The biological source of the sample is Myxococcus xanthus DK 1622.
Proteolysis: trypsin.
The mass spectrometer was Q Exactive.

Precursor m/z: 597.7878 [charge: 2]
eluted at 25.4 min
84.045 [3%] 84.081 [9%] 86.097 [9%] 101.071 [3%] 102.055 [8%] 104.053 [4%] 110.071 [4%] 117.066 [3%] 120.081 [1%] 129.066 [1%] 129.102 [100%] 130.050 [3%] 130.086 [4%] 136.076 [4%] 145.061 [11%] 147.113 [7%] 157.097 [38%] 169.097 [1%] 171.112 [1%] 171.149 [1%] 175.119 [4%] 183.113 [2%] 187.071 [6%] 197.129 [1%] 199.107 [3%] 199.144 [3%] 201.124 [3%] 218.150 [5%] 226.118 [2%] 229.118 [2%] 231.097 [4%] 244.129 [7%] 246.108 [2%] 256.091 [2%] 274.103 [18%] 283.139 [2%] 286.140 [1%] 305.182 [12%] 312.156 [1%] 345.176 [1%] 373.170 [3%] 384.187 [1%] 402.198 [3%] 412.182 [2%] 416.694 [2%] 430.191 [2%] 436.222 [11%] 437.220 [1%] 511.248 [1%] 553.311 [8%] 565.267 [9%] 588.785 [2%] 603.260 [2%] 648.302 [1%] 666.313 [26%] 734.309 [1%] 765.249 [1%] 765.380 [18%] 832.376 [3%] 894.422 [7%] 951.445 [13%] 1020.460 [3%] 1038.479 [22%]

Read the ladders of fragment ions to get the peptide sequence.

Neutral precursor mass: 1193.561 Da, from m/z 597.7878 at charge 2+.

We read the y series from the C-terminus, starting from water plus a proton (19.018):
y1 147.113: +128.095 = K
y2 218.150: +71.037 = A
y3 305.182: +87.032 = S
y4 436.222: +131.040 = M
y5 565.267: +129.045 = E
y6 666.313: +101.046 = T
y7 765.380: +99.067 = V
y8 894.422: +129.042 = E
y9 951.445: +57.023 = G
y10 1038.479: +87.034 = S
Subtract the last y ion from the whole peptide (MH+): 156.09 = possibly R, or G + V

Starting from a proton (1.007), the b series reads from the N-terminus:
b 157.097: +156.090 = possibly R, or G + V
b 244.129: +87.032 = S
b 430.191: +186.062 = possibly W, or A + D, or E + G

What the steps support is <156.090>SGEVTEMSAK; they leave the rest open.

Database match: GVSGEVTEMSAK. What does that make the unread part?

Gap 156.090 -> GV (156.090)
The whole peptide comes to 1193.560 Da, against 1193.561 measured.

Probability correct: 99%
Interpreted peaks: 147.113 is y1; 218.150 is y2; 305.182 is y3; 436.222 is y4; 565.267 is y5; 666.313 is y6; 765.380 is y7; 894.422 is y8; 951.445 is y9; 1038.479 is y10; 157.097 is b2; 244.129 is b3; 430.191 is b5; 130.086 is y1-NH3; 201.124 is y2-NH3; 648.302 is y6-H2O; 1020.460 is y10-H2O; 226.118 is b3-H2O; 283.139 is b4-H2O; 412.182 is b5-H2O; 511.248 is b6-H2O; 129.102 is a2; 402.198 is a5; 588.785 is p-H2O 2+; 117.066 is int. SG-CO; 145.061 is int. SG; 187.071 is int. GE; 229.118 is int. EV; 231.097 is int. TE; 256.091 is int. SGE-H2O; 274.103 is int. SGE; 286.140 is int. GEV; 373.170 is int. VSGE; 84.045 is immonium E-H2O; 84.081 is immonium K-NH3; 102.055 is immonium E; 104.053 is immonium M